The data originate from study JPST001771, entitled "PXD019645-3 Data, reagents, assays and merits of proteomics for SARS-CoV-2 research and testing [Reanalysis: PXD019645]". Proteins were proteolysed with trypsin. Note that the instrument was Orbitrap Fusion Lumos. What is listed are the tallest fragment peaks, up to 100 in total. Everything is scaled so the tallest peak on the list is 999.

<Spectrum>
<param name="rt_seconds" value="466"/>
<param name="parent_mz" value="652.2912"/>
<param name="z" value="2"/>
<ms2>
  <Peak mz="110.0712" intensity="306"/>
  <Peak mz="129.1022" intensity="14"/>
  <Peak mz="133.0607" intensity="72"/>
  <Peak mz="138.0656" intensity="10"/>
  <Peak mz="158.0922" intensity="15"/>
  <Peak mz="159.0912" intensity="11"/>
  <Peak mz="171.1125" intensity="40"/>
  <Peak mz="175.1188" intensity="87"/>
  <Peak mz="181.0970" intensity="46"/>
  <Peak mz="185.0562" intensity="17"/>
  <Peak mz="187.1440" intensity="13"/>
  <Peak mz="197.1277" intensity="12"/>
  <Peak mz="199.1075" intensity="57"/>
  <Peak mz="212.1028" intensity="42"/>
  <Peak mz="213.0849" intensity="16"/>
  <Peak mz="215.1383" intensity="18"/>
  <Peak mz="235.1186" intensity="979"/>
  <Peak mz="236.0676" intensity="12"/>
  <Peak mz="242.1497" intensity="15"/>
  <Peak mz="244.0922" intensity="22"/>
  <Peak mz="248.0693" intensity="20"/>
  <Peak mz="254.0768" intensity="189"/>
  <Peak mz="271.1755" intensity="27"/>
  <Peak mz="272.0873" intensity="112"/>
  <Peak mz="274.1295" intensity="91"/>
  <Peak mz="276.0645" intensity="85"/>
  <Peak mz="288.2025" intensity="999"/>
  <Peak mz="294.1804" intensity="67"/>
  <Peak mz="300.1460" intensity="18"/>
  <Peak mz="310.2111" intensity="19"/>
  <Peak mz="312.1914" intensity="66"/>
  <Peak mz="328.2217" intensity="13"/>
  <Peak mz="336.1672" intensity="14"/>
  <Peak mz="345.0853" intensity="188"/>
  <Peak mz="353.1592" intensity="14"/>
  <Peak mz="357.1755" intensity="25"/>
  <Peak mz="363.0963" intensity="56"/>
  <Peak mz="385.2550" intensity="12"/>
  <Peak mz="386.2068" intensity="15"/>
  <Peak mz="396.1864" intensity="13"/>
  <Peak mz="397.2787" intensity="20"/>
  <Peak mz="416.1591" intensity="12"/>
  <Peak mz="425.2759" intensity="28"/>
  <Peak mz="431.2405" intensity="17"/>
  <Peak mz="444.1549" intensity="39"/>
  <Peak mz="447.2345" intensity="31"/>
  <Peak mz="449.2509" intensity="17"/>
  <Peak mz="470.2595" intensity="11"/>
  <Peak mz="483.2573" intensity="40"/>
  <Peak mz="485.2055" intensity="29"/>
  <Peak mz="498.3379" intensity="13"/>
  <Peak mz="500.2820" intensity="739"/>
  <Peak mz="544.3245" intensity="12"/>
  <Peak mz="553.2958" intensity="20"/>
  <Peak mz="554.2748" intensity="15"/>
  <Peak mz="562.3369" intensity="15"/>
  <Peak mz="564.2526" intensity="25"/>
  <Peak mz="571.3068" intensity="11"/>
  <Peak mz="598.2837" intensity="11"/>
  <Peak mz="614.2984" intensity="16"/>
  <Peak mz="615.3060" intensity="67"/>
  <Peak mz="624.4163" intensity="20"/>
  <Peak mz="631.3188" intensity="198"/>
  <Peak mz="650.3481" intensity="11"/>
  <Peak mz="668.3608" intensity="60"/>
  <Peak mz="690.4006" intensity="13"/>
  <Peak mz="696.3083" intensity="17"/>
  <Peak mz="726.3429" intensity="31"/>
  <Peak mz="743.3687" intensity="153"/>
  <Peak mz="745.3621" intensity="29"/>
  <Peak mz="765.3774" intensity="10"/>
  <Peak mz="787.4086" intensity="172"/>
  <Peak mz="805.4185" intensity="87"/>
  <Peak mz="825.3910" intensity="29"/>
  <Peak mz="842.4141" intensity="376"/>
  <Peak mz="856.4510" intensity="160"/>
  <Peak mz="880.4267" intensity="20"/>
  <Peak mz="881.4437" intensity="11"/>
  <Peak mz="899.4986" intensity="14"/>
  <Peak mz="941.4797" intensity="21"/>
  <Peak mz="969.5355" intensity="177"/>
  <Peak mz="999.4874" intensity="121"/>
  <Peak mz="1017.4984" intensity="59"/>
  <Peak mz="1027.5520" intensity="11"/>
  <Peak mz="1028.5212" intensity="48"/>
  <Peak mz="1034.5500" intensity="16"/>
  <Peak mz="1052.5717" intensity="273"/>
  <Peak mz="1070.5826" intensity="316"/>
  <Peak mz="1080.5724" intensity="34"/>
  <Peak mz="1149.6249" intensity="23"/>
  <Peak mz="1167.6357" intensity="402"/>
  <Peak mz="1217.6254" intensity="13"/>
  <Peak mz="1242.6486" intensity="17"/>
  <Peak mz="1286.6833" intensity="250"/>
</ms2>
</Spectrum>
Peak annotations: y3 = 447.2345, y5 = 631.3188, y6 = 745.3621, y7 = 842.4141, y8 = 941.4797, y9 = 1028.5212, b2 = 276.0645, b3 = 363.0963, y1-H2O = 129.1022, y5-NH3 = 614.2984, y7-NH3 = 825.3910, b3-H2O = 345.0853, b4-H2O = 444.1549, a2 = 248.0693, immonium W = 159.0912
Hits:
* DC[+57.0215]SVPNPSWNK | 90%
Molecular formula: C55H82N16O19S; Monoisotopic mass: 1302.5663 Da; Explained intensity: 14%; Cleavages seen: 6 of 10; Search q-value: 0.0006; Measured neutral mass: 1302.568 Da; Residues whose order the peaks leave open: D1-C2, P7-S8, W9-K11